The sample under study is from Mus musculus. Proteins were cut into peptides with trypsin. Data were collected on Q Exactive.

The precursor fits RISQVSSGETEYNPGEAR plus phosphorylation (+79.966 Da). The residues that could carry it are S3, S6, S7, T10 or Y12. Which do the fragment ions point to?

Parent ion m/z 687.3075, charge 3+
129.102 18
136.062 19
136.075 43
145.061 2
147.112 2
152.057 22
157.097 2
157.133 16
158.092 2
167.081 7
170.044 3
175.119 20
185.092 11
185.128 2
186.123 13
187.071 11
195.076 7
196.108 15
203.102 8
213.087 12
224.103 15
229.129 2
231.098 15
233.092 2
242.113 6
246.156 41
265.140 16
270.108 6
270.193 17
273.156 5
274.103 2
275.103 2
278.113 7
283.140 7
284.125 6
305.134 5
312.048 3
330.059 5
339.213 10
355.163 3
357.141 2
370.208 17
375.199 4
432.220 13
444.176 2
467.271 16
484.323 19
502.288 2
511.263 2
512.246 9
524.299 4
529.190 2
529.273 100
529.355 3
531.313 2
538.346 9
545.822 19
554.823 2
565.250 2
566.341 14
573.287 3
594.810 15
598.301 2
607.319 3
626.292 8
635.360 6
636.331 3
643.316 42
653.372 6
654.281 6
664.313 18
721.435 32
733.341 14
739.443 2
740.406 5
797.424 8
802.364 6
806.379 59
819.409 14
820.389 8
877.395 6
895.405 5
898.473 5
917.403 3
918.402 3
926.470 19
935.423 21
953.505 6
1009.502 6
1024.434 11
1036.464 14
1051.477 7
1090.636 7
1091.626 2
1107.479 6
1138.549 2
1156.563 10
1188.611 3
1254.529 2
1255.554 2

The peptide is RIS(+79.97)QVSSGETEYNPGEAR, with the modification on S3. Looking at b4 at 565.250 and b5 at 664.313, the match is with S3, not with S6. For b4 at 565.250 and b5 at 664.313, S3 gives a match and placement on S7 gives none. The site that agrees with b5 at 664.313, b8 at 895.405 and y9 at 1036.464 is S3 and not T10.

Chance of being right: 99%
Interpreted peaks: 136.075 -> imm(Y), 145.061 -> internal SG, 158.092 -> y1-NH3, 175.119 -> y1, 187.071 -> internal GE, 203.102 -> internal ET-CO, 213.087 -> internal ET-H2O, 229.129 -> y2-NH3, 231.098 -> internal ET, 246.156 -> y2, 265.140 -> y5²⁺, 270.193 -> b2, 274.103 -> internal SGE, 278.113 -> internal YN, 284.125 -> internal PGE, 339.213 -> b3-H3PO4, 355.163 -> internal PGEA, 375.199 -> y3, 432.220 -> y4, 467.271 -> b4-H3PO4, 511.263 -> y5-H2O, 512.246 -> y5-NH3, 529.273 -> y5, 565.250 -> b4, 566.341 -> b5-H3PO4, 626.292 -> y6-NH3, 643.316 -> y6, 653.372 -> b6-H3PO4, 664.313 -> b5, 733.341 -> b6-H2O, 740.406 -> b7-H3PO4, 797.424 -> b8-H3PO4, 806.379 -> y7, 877.395 -> b8-H2O, 895.405 -> b8, 917.403 -> y8-H2O, 918.402 -> y8-NH3, 926.470 -> b9-H3PO4, 935.423 -> y8, 1036.464 -> y9, 1107.479 -> b10-H2O, 1156.563 -> b11-H3PO4, 1254.529 -> b11